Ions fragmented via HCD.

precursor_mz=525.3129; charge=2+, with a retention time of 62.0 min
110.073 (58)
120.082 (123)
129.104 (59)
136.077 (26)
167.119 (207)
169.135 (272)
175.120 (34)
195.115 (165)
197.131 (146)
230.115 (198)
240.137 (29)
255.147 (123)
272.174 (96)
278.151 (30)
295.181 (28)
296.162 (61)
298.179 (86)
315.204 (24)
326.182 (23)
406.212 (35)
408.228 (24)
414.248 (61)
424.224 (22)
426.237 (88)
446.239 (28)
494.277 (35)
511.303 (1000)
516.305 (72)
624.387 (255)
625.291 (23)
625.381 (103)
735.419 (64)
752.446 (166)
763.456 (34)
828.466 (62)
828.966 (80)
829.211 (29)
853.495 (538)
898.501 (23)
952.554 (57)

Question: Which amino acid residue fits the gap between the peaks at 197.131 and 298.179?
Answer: The interval measures 101.048 and matches threonine (T), residue mass 101.048.

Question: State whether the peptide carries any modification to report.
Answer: The answer is no.

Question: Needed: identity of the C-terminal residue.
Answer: Arginine, R.

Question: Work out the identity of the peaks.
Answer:
175.120 y1 +R
272.174 y2 +P
414.248 y4 +AA
511.303 y5 +P
624.387 y6 +L
752.446 y7 +Q
853.495 y8 +T
197.131 b2 +PV
298.179 b3 +T
426.237 b4 +Q
255.147 y2-NH3
326.182 y3-NH3
494.277 y5-NH3
735.419 y7-NH3
408.228 b4-H2O
169.135 a2
516.305 parent-H2O^2+
230.115 internal-TQ
240.137 internal-PAA

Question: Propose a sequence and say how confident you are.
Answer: {"PVTQLPAAPR": "confident"}

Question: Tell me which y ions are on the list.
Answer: y1, y2, y4, y5, y6, y7 and y8.